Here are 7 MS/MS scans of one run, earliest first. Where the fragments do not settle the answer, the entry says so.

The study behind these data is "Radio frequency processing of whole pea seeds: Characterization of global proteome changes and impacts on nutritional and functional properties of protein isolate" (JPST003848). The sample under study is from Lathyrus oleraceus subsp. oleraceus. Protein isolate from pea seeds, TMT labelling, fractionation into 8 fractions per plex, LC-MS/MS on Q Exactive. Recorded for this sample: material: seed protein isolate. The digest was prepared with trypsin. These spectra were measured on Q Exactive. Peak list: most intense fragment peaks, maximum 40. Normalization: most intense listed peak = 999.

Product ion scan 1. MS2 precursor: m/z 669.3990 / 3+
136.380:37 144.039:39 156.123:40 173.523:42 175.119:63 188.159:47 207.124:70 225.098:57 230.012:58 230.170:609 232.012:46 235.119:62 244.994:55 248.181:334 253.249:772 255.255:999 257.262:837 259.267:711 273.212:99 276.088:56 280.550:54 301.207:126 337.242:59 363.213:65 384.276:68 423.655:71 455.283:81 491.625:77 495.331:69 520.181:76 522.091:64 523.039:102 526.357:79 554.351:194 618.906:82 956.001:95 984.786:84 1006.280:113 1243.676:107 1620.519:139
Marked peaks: nothing assigned
Assignment: no reliable match

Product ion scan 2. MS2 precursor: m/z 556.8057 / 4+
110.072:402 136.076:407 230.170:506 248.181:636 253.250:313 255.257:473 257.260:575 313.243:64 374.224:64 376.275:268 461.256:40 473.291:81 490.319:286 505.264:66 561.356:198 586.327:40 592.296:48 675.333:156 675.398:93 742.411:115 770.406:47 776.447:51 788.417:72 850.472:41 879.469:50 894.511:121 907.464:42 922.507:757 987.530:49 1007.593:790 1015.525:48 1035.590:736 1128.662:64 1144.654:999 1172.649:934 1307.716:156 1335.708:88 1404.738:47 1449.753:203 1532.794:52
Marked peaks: nothing assigned
Assignment: not identified

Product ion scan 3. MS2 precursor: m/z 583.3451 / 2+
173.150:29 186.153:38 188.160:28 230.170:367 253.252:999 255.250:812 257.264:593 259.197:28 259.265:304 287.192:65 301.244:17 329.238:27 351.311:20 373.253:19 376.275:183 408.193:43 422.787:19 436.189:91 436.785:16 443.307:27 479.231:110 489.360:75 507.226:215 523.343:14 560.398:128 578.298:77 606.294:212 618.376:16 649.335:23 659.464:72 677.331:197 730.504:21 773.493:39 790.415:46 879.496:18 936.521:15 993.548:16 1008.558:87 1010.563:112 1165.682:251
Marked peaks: nothing assigned
Assignment: unassigned

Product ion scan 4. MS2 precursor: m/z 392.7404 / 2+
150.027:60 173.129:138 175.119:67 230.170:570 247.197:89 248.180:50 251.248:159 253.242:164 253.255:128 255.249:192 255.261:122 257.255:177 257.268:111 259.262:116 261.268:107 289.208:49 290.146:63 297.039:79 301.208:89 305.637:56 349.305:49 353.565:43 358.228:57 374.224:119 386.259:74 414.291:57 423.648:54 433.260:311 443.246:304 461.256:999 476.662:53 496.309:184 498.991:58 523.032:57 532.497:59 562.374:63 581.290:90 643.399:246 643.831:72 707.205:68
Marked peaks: nothing assigned
Assignment: unassigned

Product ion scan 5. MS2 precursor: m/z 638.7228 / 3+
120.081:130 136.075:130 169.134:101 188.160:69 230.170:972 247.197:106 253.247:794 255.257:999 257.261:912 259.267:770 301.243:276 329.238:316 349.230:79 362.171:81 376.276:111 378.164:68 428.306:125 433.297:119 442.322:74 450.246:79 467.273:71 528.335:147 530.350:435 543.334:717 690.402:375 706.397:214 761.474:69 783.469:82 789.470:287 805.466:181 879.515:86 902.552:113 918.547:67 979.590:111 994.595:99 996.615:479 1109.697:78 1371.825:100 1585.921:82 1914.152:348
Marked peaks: {"y1 +K[+229.1629]": 376.276, "y2 +G": 433.297, "b1 +[+229.1629]-V": 329.238, "b2 +V": 428.306, "b3 +D": 543.334, "a1": 301.243, "Imm-Y": 136.075, "intact tag": 230.170}
Assignment: [+229.1629]-VVDLLTPYHRGGK[+229.1629] with an M+1 precursor
Estimated confidence: likely

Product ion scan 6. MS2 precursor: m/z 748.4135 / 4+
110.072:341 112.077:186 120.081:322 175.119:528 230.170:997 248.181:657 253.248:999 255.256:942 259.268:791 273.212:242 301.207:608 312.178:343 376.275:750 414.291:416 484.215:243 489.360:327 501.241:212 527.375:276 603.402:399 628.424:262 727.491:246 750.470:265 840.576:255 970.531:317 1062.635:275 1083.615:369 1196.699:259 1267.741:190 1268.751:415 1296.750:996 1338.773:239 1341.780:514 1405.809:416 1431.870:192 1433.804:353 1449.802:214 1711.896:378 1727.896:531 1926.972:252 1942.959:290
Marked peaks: nothing assigned
Assignment: unidentified

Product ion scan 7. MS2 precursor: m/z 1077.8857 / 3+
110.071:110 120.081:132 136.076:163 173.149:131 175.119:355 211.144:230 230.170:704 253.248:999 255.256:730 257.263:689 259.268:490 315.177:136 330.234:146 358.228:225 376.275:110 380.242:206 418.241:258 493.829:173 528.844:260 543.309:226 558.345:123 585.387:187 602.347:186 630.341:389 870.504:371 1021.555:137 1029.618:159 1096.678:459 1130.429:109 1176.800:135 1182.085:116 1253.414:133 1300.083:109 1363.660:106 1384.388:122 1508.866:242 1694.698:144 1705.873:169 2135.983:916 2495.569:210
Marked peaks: {"y1 +R": 175.119, "y4 +SGV": 418.241, "y8": 870.504, "y10 +LI": 1096.678, "y14": 1508.866, "b1 +[+229.1629]-Q": 358.228, "b3 +GQ": 543.309, "b4 +S": 630.341, "b16": 2135.983, "a1": 330.234, "a4": 602.347, "Imm-Y": 136.076, "intact tag": 230.170}
Assignment: [+229.1629]-QGQSPWYDNLC[+45.9877]RPVTDLIPLIESGVR
Estimated confidence: probable
Source protein: Transaldolase (KIW84_036279, A0A9D5B6T3)